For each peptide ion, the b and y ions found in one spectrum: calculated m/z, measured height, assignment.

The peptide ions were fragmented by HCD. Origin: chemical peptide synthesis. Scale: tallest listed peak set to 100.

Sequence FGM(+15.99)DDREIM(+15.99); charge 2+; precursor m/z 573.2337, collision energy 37
[166.053, 100] y1
[205.097, 30] b2
[279.137, 12] y2
[352.133, 4] b3
[434.169, 3] b7^2+
[564.281, 11] y4
[679.308, 29] y5
[794.335, 46] y6
[867.330, 22] b7
[941.370, 8] y7
[980.414, 7] b8
[998.392, 20] y8

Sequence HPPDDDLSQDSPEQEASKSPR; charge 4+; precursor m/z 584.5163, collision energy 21
[339.130, 3] b6^2+
[376.860, 10] y10^3+
[395.672, 14] b7^2+
[405.870, 3] y11^3+
[439.188, 25] b8^2+
[444.213, 3] y12^3+
[486.899, 21] y13^3+
[503.217, 4] b9^2+
[515.909, 29] y14^3+
[553.604, 2] y15^3+
[560.731, 13] b10^2+
[564.786, 63] y10^2+
[604.247, 9] b11^2+
[608.302, 51] y11^2+
[665.815, 100] y12^2+
[677.253, 45] b6
[729.845, 42] y13^2+
[773.361, 35] y14^2+
[790.337, 49] b7
[877.369, 17] b8
[1005.427, 3] b9

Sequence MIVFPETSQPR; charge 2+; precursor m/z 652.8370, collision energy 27
[175.119, 1] y1
[245.132, 49] b2
[272.172, 3] y2
[344.200, 37] b3
[400.230, 1] y3
[407.706, 35] y7^2+
[481.241, 17] y8^2+
[487.262, 2] y4
[491.269, 5] b4
[530.775, 1] y9^2+
[588.310, 6] y5
[588.321, 6] b5
[717.353, 5] y6
[717.364, 5] b6
[814.405, 100] y7
[961.474, 38] y8
[1060.542, 29] y9
[1173.626, 1] y10

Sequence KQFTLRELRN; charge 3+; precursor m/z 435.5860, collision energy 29
[133.061, 2] y1
[257.161, 1] b2
[289.162, 1] y2
[344.198, 1] y5^2+
[387.735, 1] b6^2+
[400.741, 1] y6^2+
[402.246, 5] y3
[404.229, 1] b3
[451.264, 5] y7^2+
[452.256, 1] b7^2+
[505.277, 1] b4
[508.798, 1] b8^2+
[524.799, 57] y8^2+
[531.289, 3] y4
[588.828, 100] y9^2+

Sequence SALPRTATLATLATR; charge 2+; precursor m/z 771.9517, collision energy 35
[159.076, 37] b2
[175.119, 100] y1
[272.160, 19] b3
[276.167, 14] y2
[347.204, 14] y3
[369.213, 6] b4
[399.727, 3] b8^2+
[456.269, 9] b9^2+
[460.288, 10] y4
[491.788, 14] b10^2+
[525.314, 21] b5
[542.311, 17] b11^2+
[561.336, 14] y5
[587.849, 2] y11^2+
[598.854, 3] b12^2+
[626.362, 6] b6
[632.373, 30] y6
[636.375, 75] y12^2+
[684.896, 7] b14^2+
[692.917, 13] y13^2+
[697.399, 6] b7
[728.436, 8] y14^2+
[745.457, 24] y7
[798.447, 15] b8
[846.504, 33] y8
[911.531, 19] b9
[917.541, 35] y9
[982.568, 28] b10
[1018.589, 64] y10
[1083.616, 38] b11
[1196.700, 18] b12
[1267.737, 19] b13
[1271.743, 4] y12
[1368.785, 15] b14

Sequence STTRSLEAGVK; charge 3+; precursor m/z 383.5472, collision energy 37
[147.113, 100] y1
[189.087, 16] b2
[246.181, 17] y2
[303.203, 25] y3
[374.240, 32] y4
[446.236, 15] b4
[480.777, 13] y9^2+
[503.282, 9] y5
[533.268, 10] b5
[616.366, 2] y6
[646.352, 5] b6
[703.398, 4] y7
[775.394, 5] b7

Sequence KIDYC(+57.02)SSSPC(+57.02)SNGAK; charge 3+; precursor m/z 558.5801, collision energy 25
[147.113, 11] y1
[242.186, 3] b2
[340.657, 10] b5^2+
[357.213, 3] b3
[367.169, 99] y7^2+
[384.173, 3] b6^2+
[389.214, 2] y4
[410.685, 15] y8^2+
[476.246, 12] y5
[520.277, 5] b4
[636.277, 16] y6
[680.307, 12] b5
[733.330, 100] y7
[767.339, 11] b6
[820.362, 14] y8
[854.371, 14] b7
[907.394, 6] y9
[941.403, 24] b8
[994.426, 5] y10

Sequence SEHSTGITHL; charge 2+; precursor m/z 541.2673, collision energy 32
[132.102, 2] y1
[217.082, 9] b2
[269.161, 84] y2
[354.141, 53] b3
[370.208, 34] y3
[407.190, 2] b8^2+
[433.230, 100] y8^2+
[441.173, 21] b4
[475.720, 18] b9^2+
[483.293, 3] y4
[497.751, 6] y9^2+
[540.314, 18] y5
[542.221, 7] b5
[599.242, 18] b6
[641.362, 29] y6
[712.326, 21] b7
[728.394, 70] y7
[813.374, 23] b8
[865.453, 17] y8
[950.433, 1] b9

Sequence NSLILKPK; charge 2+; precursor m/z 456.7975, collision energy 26
[147.113, 22] y1
[202.082, 28] b2
[244.166, 40] y2
[315.166, 44] b3
[356.260, 3] y6^2+
[372.261, 11] y3
[399.776, 13] y7^2+
[485.345, 46] y4
[598.429, 100] y5
[711.513, 27] y6
[798.545, 6] y7

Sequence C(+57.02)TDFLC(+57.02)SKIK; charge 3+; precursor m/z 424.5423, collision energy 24
[147.113, 23] y1
[238.166, 5] y4^2+
[260.197, 9] y2
[262.086, 14] b2
[318.181, 27] y5^2+
[374.723, 27] y6^2+
[377.113, 34] b3
[388.292, 6] y3
[448.257, 41] y7^2+
[475.324, 52] y4
[505.771, 74] y8^2+
[524.181, 49] b4
[556.294, 39] y9^2+
[635.354, 100] y5
[748.439, 24] y6
[895.507, 5] y7

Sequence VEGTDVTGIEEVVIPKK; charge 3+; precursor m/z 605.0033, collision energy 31
[147.113, 4] y1
[229.118, 39] b2
[275.208, 5] y2
[286.140, 4] b3
[342.244, 1] y6^2+
[372.261, 100] y3
[387.187, 1] b4
[485.345, 26] y4
[502.214, 8] b5
[556.340, 4] y10^2+
[584.413, 23] y5
[601.283, 4] b6
[606.864, 11] y11^2+
[656.398, 5] y12^2+
[683.481, 16] y6
[702.330, 1] b7
[713.911, 3] y13^2+
[759.352, 10] b8
[764.435, 2] y14^2+
[792.946, 18] y15^2+
[812.524, 19] y7
[857.467, 9] y16^2+
[872.436, 4] b9
[941.567, 34] y8
[1001.479, 6] b10
[1054.651, 8] y9
[1111.672, 26] y10
[1130.521, 6] b11
[1212.720, 30] y11
[1229.590, 1] b12
[1311.788, 2] y12
[1426.815, 1] y13

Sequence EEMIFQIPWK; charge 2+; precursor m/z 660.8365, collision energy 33
[147.113, 4] y1
[259.092, 41] b2
[333.192, 10] y2
[336.197, 1] y5^2+
[390.133, 15] b3
[409.732, 1] y6^2+
[430.245, 100] y3
[466.274, 1] y7^2+
[503.217, 2] b4
[531.794, 1] y8^2+
[543.329, 16] y4
[650.285, 1] b5
[671.388, 10] y5
[778.344, 1] b6
[818.456, 52] y6
[891.428, 1] b7
[931.540, 15] y7
[1062.580, 9] y8
[1191.623, 1] y9

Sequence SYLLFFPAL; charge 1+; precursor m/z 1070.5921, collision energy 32
[251.103, 43] b2
[300.192, 69] y3
[364.187, 100] b3
[447.260, 28] y4
[477.271, 34] b4
[624.339, 14] b5